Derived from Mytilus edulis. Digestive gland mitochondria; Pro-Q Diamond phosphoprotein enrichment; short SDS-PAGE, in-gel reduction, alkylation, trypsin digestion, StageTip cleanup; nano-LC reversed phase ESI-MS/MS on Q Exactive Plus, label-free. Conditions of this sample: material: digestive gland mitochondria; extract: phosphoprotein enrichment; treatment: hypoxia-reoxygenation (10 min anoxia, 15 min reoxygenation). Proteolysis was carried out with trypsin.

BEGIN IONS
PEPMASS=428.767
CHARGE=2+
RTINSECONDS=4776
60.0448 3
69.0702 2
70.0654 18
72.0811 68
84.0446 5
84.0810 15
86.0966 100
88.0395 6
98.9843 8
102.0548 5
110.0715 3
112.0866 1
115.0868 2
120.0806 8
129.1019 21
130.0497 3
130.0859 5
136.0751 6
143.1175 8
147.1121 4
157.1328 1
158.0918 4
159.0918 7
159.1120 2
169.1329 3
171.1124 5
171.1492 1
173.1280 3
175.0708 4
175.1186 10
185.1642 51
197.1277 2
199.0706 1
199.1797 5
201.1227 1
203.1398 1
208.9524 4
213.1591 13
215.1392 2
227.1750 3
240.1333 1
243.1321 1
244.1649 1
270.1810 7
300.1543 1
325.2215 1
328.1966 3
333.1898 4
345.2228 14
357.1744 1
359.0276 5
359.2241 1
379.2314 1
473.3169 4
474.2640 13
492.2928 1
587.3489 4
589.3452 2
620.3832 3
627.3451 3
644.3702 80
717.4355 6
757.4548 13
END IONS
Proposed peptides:
#1 VLGIEGLR: 99%
Modified residues: none
Intensity explained: 71%
Protein: Choline dehydrogenase (MEDL_67507, A0A8S3VEU1)
Location: 1008-1015
Taxon: Mytilus edulis
Order not shown by the fragments: G6-L7
Annotated peaks:
72.0811	Imm-V
84.0446	Imm-E-H2O
86.0966	Imm-L/I
102.0548	Imm-E
112.0866	Imm-R-NH3
143.1175	internal LG-CO
158.0918	y1-NH3+
171.1124	internal LG
175.1186	y1+
185.1642	a2+
213.1591	b2+
215.1392	internal IE-CO
243.1321	internal IE
270.1810	b3+
300.1543	internal GIE
328.1966	y3-NH3+
345.2228	y3+
357.1744	internal GIEG
379.2314	y7++
474.2640	y4+
587.3489	y5+
627.3451	y6-NH3+
644.3702	y6+
757.4548	y7+